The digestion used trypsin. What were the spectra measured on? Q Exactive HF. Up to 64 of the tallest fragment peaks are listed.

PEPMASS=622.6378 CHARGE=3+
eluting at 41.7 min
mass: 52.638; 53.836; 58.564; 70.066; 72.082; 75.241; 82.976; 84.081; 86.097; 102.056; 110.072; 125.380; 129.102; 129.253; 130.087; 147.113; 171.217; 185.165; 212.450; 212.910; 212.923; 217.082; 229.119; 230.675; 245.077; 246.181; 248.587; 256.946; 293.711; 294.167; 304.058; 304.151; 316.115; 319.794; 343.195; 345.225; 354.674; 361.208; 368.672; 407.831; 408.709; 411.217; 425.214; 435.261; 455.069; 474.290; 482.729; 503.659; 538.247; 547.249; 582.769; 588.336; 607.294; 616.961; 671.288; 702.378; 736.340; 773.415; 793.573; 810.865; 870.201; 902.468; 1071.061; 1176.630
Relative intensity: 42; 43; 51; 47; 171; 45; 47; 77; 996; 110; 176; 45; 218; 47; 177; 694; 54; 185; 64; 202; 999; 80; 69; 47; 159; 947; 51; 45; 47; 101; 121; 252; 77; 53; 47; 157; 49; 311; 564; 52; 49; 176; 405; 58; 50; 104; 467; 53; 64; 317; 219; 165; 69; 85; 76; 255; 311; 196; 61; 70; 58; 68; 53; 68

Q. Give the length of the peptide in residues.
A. Its length is 16 residues.

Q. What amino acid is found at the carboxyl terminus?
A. K (lysine).

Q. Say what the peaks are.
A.
P immonium 70.066
V immonium 72.082
K-NH3 immonium 84.081
L/I immonium 86.097
E immonium 102.056
H immonium 110.072
y1-H2O+ 129.102
y1-NH3+ 130.087
y1+ 147.113
internal DE-CO 217.082
internal ID 229.119
internal DE 245.077
y2+ 246.181
b2+ 294.167
b5++ 304.151
internal DEA 316.115
y3-H2O+ 343.195
y3+ 361.208
b6++ 368.672
b7++ 425.214
y4+ 474.290
b8++ 482.729
b9-H2O++ 538.247
b9++ 547.249
b10++ 582.769
y5+ 588.336
b5+ 607.294
parent-NH3+++ 616.961
y6+ 702.378
b6+ 736.340
y7+ 773.415
b14++ 810.865

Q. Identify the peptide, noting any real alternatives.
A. HRTPDEIDEANNIDVK
Probability: 0.99
Other possibilities: -

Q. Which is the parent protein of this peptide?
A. Cytochrome b-c1 complex subunit Rieske, mitochondrial (CNAG_02315, J9VM14), residues 182 to 197.

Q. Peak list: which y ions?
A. y1, y2, y3, y4, y5, y6 and y7.

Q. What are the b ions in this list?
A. b2, b5, b6, b7, b8, b9, b10 and b14.

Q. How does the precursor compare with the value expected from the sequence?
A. Theoretical m/z 622.6378; mass error 0.0 ppm.